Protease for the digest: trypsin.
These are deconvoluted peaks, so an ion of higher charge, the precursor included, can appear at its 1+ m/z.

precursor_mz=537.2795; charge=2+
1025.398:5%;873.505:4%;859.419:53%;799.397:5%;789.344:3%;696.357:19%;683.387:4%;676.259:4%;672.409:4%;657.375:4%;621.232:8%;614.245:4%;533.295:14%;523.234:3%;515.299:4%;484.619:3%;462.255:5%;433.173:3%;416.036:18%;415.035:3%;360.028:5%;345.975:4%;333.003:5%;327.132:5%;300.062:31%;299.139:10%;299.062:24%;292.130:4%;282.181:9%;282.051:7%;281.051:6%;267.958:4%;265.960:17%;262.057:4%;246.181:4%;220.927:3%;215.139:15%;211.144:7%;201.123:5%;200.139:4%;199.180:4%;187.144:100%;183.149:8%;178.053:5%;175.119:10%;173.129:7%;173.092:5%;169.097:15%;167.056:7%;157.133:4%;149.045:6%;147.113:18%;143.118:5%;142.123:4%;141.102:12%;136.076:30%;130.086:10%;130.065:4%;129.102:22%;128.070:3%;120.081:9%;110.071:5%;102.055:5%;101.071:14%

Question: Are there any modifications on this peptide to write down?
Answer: None to report.

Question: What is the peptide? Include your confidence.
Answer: TIYYADTVK (0.99)

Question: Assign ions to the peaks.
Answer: [(147.113, "y(1)"), (246.181, "y(2)"), (462.255, "y(4)"), (533.295, "y(5)"), (696.357, "y(6)"), (859.419, "y(7)"), (215.139, "b(2)"), (129.102, "y(1)-H2O"), (130.086, "y(1)-NH3"), (187.144, "a(2)"), (173.129, "int. TV-CO"), (201.123, "int. TV"), (299.139, "int. YY-CO"), (327.132, "int. YY"), (136.076, "immonium Y")]